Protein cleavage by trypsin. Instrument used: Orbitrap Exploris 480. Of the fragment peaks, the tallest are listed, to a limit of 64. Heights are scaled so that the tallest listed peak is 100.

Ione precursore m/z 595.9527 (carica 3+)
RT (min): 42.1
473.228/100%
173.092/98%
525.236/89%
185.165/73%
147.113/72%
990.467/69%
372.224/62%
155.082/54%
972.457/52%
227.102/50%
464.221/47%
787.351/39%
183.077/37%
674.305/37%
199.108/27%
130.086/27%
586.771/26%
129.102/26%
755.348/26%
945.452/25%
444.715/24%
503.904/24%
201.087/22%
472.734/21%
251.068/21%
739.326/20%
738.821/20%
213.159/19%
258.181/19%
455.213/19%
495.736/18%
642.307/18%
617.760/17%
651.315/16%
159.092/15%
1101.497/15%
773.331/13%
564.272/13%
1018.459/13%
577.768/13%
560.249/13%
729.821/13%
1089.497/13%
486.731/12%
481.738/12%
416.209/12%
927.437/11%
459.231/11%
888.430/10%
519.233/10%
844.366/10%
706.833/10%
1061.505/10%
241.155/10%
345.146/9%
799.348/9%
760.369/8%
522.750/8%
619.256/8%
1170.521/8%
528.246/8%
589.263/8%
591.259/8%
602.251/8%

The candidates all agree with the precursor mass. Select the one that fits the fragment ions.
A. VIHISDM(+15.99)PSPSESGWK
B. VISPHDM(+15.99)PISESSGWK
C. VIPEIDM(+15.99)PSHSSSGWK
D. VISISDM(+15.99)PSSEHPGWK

Answer: C, VIPEIDM(+15.99)PSHSSSGWK. Matches among the b and y ions: 3 for A, 4 for B, 11 for C and 5 for D.

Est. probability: 0.99
Annotated peaks:
ion	m/z
y1-H2O	129.102
y1-NH3	130.086
y1	147.113
W immonium	159.092
a2	185.165
b2	213.159
int PEID	455.213
y4-H2O	459.231
y9^2+	486.731
y14^3+	525.236
y10-CH4SO^2+	528.246
y10^2+	560.249
y5	564.272
int PEIDM(+15.99)	602.251
y11^2+	617.760
y12-CH4SO^2+	642.307
y6	651.315
y12^2+	674.305
y13-H2O^2+	729.821
y13^2+	738.821
y13^2+ isotope	739.326
y14-CH4SO^2+	755.348
y14^2+	787.351
y9	972.457
y10-H2O	1101.497
y11-CH4SO	1170.521